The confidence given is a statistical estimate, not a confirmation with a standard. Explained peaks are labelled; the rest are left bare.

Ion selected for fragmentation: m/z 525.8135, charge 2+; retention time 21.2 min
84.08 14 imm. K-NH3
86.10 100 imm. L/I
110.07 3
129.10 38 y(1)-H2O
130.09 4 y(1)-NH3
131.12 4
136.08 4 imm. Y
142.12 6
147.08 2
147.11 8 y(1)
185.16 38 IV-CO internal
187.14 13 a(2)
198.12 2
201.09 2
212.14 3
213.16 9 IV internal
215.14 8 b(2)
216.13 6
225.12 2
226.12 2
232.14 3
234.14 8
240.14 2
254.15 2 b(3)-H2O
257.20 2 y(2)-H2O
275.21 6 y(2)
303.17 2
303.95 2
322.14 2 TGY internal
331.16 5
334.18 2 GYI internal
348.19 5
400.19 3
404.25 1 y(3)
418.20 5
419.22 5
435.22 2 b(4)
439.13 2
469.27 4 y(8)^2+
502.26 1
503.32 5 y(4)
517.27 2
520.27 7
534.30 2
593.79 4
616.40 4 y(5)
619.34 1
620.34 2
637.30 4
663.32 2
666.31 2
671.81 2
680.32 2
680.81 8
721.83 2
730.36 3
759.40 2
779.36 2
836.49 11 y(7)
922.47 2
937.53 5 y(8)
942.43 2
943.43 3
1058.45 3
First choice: ITGYIVEKK
Conf.: 0.99
Lower-ranked matches: none in contention
PTMs: none
Chemical formula: C49H83N11O14
Monoisotopic mass: 1049.6121 Da
Bonds covered: 7 of 8
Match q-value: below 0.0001
Organism: Mus musculus
Neutral mass: 1049.612 Da
Stretches of unproven order: G3-Y4

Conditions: Sample organism: Mus musculus. Proteins were proteolysed with trypsin. Acquired on Q Exactive HF with HCD.